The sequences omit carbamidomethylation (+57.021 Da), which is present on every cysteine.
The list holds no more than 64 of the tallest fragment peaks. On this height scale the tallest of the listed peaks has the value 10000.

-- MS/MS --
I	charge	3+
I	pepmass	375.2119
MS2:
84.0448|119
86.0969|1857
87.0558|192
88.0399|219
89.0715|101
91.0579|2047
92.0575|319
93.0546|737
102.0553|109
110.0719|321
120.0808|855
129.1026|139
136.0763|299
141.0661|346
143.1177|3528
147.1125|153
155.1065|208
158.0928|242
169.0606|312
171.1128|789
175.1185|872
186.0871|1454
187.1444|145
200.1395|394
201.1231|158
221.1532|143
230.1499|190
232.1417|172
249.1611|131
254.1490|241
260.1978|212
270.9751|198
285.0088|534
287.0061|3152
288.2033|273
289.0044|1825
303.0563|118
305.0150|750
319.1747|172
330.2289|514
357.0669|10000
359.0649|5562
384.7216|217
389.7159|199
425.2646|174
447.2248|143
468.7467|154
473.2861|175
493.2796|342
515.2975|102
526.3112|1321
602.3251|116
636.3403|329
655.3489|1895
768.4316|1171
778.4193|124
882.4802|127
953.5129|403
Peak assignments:
* 143.1177 = a2
* 655.3489 = y5
* 86.0969 = imm(L/I)
* 526.3112 = y4
* 768.4316 = y6
* 175.1185 = y1
* 171.1128 = b2
* 953.5129 = y8
* 110.0719 = imm(H)
* 288.2033 = y2
* 158.0928 = y1-NH3
* 384.7216 = y6 2+
* 87.0558 = imm(N)
* 425.2646 = y3
* 319.1747 = y5-H2O 2+
* 468.7467 = y8-NH3 2+
* 882.4802 = y7
* 84.0448 = imm(E-H2O)
* 102.0553 = imm(E)
ID: AVANLETHLR [very strong, 99%]
Monoisotopic mass: 1122.6146 Da
Mass error: -0.6 ppm
Explained intensity: 30%
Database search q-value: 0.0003
Stretches of unproven order: A1-V2

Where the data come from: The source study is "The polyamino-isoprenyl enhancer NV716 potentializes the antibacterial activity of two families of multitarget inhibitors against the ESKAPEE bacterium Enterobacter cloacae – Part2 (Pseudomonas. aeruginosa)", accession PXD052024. The sample was taken from Pseudomonas aeruginosa BWHPSA046. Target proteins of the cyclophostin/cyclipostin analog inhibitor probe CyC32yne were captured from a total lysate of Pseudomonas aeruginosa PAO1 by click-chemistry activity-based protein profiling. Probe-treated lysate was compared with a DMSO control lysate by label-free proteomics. Lysate (1 mg/mL) incubated with CyC32yne 200 µM or DMSO overnight; click reaction with desthiobiotin-PEG3-azide; acetone precipitation; streptavidin enrichment; in-gel trypsin digestion; nanoLC-MS/MS on Q Exactive Plus (HCD). Sample conditions: strain: PAO1; material: total cell lysate; extract: streptavidin enrichment of desthiobiotin-clicked proteins. Proteins were subjected to digestion with trypsin. Recorded on Q Exactive Plus. Note that fragments of known charge are reported as if singly charged.